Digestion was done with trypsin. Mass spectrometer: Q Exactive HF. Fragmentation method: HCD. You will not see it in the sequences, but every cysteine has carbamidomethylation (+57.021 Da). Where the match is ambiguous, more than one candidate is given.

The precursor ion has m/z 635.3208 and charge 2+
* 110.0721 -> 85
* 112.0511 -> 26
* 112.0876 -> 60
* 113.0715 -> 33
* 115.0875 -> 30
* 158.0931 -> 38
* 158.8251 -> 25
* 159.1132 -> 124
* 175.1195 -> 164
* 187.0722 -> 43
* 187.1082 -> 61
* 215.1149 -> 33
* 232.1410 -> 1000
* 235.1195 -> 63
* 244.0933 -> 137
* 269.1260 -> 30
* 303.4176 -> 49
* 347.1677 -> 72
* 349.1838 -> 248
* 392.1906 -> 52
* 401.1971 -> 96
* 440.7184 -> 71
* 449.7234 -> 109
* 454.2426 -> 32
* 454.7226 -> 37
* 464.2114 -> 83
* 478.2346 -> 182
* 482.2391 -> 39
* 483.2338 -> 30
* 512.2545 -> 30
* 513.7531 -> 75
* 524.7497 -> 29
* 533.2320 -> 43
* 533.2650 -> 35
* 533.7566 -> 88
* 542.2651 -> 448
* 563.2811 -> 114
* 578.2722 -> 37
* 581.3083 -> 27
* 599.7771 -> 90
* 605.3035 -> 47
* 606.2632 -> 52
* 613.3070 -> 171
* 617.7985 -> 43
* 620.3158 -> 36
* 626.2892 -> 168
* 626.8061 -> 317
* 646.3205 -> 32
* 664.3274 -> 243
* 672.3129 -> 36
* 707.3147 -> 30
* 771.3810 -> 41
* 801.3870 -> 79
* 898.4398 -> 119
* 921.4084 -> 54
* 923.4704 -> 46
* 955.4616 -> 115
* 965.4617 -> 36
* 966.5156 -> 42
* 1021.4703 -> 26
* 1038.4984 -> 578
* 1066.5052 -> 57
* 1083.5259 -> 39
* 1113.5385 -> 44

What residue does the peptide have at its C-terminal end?
R, that is, arginine.

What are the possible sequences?
SVTGHVRGEDGR (very strong, 99%)

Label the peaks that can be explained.
110.0721 is imm. H; 112.0876 is imm. R-NH3; 158.0931 is y1-NH3; 159.1132 is a2; 175.1195 is y1; 187.0722 is int. GE; 187.1082 is b2; 215.1149 is y2-NH3; 232.1410 is y2; 347.1677 is y3; 454.2426 is a5; 454.7226 is y8-NH3++; 482.2391 is b5; 483.2338 is y9-NH3++; 533.2320 is y5; 533.2650 is y10-H2O++; 533.7566 is y10-NH3++; 542.2651 is y10++; 581.3083 is b6; 626.8061 is prec-NH3++; 672.3129 is y6-NH3; 771.3810 is y7-NH3; 923.4704 is b9; 965.4617 is y9-NH3; 1021.4703 is b10-NH3; 1038.4984 is b10; 1066.5052 is y10-NH3; 1083.5259 is y10

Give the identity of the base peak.
That peak, m/z 232.1410, is y2: the last 2 residues (GR), charge 1+.

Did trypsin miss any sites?
n = 1; after R7.